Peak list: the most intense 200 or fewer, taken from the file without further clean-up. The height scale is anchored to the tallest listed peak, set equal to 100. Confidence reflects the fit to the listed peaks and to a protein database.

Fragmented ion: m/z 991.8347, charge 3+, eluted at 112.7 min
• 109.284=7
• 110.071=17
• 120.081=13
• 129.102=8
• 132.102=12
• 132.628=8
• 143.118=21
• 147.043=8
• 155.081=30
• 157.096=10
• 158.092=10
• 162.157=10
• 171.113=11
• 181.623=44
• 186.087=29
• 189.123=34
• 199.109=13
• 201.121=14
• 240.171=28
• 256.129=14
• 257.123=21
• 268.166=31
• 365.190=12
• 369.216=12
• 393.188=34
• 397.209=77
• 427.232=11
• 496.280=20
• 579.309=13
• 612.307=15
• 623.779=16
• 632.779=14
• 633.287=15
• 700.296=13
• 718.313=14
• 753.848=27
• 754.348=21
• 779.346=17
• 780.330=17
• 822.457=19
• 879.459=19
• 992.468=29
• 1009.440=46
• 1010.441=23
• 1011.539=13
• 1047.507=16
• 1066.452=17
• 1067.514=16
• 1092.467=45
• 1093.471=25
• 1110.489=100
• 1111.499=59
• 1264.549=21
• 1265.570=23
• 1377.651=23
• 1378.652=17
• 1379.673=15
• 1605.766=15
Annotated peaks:
mz,ion
110.07,imm H
120.08,imm F
129.10,int. VG-CO
132.10,y1
155.08,int. PG
157.10,int. VG
158.09,int. GQ-CO
171.11,a2
186.09,int. GQ
189.12,y2
199.11,b2
256.13,b3
257.12,int. ANA
268.17,int. PGI
369.22,int. TPGI
393.19,b4
397.21,int. PGIE
496.28,int. PGIEV
623.78,b12-H2O²⁺
632.78,b12²⁺
753.85,b14²⁺
754.35,b14²⁺ 13C
1009.44,b9
1010.44,b9 13C
1092.47,b10-H2O
1093.47,b10-H2O 13C
1110.49,b10
1111.50,b10 13C
1264.55,b12
1377.65,b13
1378.65,b13 13C
1379.67,y28-NH3²⁺
1605.77,b15
Top hit: TPGHPENFETPGIEVTTGPLGQGIANAVGL
Assignment confidence: probable, 90%
Modifications: none | Precursor mass error: -1.9 ppm | Matched intensity: 67% | Cleavages seen: 11 of 29 | Precursor neutral mass: 2972.482 Da | Cleavage: one end was not made by the enzyme | Residues whose order the peaks leave open: T1-P2, P5-E9, P11-G12, T16-V28

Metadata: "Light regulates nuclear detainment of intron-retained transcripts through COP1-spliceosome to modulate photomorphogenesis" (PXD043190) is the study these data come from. Biological source: Arabidopsis thaliana. Sample conditions: genotype: DCS2 overexpression (YFP tag); treatment: immunoprecipitation bait DCS2 (YFP tag). The protease here was trypsin. The instrument in this experiment was Orbitrap Fusion; ions were fragmented by HCD.